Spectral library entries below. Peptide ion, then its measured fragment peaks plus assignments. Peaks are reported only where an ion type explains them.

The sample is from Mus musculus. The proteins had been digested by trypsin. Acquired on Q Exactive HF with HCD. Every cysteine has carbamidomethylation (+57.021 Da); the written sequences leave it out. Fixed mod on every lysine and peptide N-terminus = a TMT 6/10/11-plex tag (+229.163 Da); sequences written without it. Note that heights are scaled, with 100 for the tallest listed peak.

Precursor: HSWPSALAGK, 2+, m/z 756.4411
230.170 (100) <cleaved tag>
339.234 (15) <a1>
367.229 (27) <b1>
376.275 (6) <y1>
426.266 (5) <a2>
433.297 (9) <y2>
436.249 (4) <b2-H2O>
454.261 (29) <b2>
504.336 (8) <y3>
612.346 (13) <a3>
617.418 (6) <y4>
622.330 (7) <b3-H2O>
640.341 (15) <b3>
872.541 (21) <y7>
1145.649 (7) <y9>
Assignment confidence: near certain, 99%

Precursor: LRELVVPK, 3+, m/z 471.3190
230.170 (95) <cleaved tag>
237.167 (7) <y2²⁺>
314.702 (15) <b3²⁺>
371.244 (11) <b4²⁺>
376.275 (41) <y1>
420.778 (9) <b5²⁺>
473.328 (100) <y2>
482.329 (6) <b2-NH3>
572.397 (8) <y3>
611.371 (38) <b3-NH3>
724.455 (32) <b4-NH3>
741.482 (13) <b4>
812.555 (22) <a5>
823.524 (12) <b5-NH3>
840.550 (16) <b5>
911.623 (19) <a6>
939.620 (7) <b6>
Assignment confidence: near certain, 99%

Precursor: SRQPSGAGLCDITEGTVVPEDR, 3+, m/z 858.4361
133.043 (12) <imm C(cam)>
158.092 (9) <y1-NH3>
175.119 (100) <y1>
199.108 (10) <PE-CO internal>
201.123 (8) <TV internal>
227.103 (12) <PE internal>
230.170 (15) <cleaved tag>
231.098 (8) <TE internal>
273.119 (9) <y2-NH3>
276.065 (25) <CD internal>
290.146 (48) <y2>
342.129 (13) <PED internal>
473.303 (11) <b2>
485.766 (14) <b8²⁺>
499.215 (39) <y4-NH3>
516.241 (66) <y4>
542.309 (11) <b9²⁺>
584.335 (17) <b3-NH3>
615.310 (20) <y5>
679.838 (71) <b11²⁺>
680.339 (81) <b11²⁺+i>
714.378 (14) <y6>
815.426 (10) <y7>
872.447 (40) <y8>
953.501 (13) <b8-NH3>
970.528 (14) <b8>
1001.489 (21) <y9>
1102.537 (27) <y10>
1215.620 (13) <y11>
1358.667 (18) <b11>
1359.671 (19) <b11+i>
Assignment confidence: near certain, 99%

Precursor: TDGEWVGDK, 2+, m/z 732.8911
230.170 (100) <cleaved tag>
376.275 (38) <y1>
446.245 (25) <b2>
548.324 (20) <y3>
632.308 (31) <b4>
647.393 (9) <y4>
818.389 (14) <b5>
1019.535 (6) <y7>
1089.501 (5) <b8>
Assignment confidence: near certain, 99%